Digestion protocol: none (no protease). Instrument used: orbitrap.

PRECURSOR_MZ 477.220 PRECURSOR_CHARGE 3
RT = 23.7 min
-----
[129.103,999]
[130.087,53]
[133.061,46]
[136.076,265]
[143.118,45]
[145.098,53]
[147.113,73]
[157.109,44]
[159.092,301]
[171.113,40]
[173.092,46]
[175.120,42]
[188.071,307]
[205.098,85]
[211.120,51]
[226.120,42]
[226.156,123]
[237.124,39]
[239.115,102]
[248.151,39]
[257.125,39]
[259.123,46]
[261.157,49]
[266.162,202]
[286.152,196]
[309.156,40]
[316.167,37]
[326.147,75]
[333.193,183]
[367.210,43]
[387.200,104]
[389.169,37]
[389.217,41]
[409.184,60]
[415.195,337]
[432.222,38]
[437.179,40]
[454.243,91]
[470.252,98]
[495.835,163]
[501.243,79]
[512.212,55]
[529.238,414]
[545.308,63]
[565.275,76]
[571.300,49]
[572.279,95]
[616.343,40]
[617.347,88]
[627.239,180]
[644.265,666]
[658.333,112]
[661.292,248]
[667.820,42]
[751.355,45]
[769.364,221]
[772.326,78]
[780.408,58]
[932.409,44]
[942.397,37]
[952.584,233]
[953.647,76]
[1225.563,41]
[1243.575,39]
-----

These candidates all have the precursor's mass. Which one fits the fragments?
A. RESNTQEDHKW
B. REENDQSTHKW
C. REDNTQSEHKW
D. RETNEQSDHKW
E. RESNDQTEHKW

(B)

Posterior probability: 99%
What each peak is: 159.09 [W immonium], 205.10 [y1], 211.12 [internal-TH-CO], 239.12 [internal-TH], 266.16 [internal-HK], 286.15 [b2], 316.17 [y2-NH3], 326.15 [internal-STH], 333.19 [y2], 367.21 [internal-THK], 387.20 [a3], 415.20 [b3], 454.24 [internal-STHK], 470.25 [y3], 501.24 [a4], 512.21 [b4-NH3], 529.24 [b4], 571.30 [y4], 627.24 [b5-NH3], 644.27 [b5], 658.33 [y5], 769.36 [y6-NH3], 772.33 [b6], 942.40 [b8-H2O], 1225.56 [b10]